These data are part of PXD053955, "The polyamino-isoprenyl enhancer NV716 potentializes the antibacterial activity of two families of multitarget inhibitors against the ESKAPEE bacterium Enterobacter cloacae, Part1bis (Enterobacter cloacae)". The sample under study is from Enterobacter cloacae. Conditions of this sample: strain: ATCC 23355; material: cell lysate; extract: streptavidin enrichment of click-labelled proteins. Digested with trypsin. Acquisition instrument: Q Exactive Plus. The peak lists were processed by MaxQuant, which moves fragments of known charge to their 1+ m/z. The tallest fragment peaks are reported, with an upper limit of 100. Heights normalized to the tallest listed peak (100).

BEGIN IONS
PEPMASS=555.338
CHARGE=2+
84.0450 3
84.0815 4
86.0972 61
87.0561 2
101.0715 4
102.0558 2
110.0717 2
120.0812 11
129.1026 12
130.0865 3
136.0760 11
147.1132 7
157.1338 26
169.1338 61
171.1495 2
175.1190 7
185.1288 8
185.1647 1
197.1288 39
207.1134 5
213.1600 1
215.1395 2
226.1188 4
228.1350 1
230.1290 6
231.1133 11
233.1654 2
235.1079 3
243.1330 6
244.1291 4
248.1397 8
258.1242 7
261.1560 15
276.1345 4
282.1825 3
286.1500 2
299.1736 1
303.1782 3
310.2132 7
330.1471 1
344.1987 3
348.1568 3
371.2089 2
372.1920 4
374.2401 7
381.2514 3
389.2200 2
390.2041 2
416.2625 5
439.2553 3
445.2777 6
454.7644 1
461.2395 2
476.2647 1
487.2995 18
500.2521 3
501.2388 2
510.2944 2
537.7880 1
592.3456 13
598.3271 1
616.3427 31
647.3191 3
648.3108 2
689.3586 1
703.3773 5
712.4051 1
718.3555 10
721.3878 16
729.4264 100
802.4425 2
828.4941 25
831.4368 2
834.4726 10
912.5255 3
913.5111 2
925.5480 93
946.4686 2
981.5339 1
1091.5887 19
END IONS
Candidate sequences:
- ALPVLEAIQR | 0.99
Modified residues: none
Formula: C50H88N14O14
Calculated monoisotopic mass: 1108.6604 Da
Protein match: Catalase-peroxidase (katG, A0A7H8UBD6)
Species: Enterobacter cloacae
Observed mass: 1108.661 Da
Residues whose order the peaks leave open: A1-L2
Peaks accounted for: 84.0450: Imm-E-H2O, 86.0972: Imm-L/I, 101.0715: Imm-Q, 102.0558: Imm-E, 157.1338: a2, 169.1338: int PV-CO, 175.1190: y1, 185.1288: b2, 185.1647: int VL-CO, 197.1288: int PV, 213.1600: int VL, 215.1395: int LE-CO, 243.1330: int LE, 282.1825: b3, 286.1500: y2-NH3, 303.1782: y2, 310.2132: int LPV, 381.2514: b4, 416.2625: y3, 439.2553: int PVLE, 454.7644: y8-NH3²⁺, 487.2995: y4, 510.2944: int PVLEA, 598.3271: y5-H2O, 616.3427: y5, 712.4051: y6-NH3, 729.4264: y6, 828.4941: y7, 925.5480: y8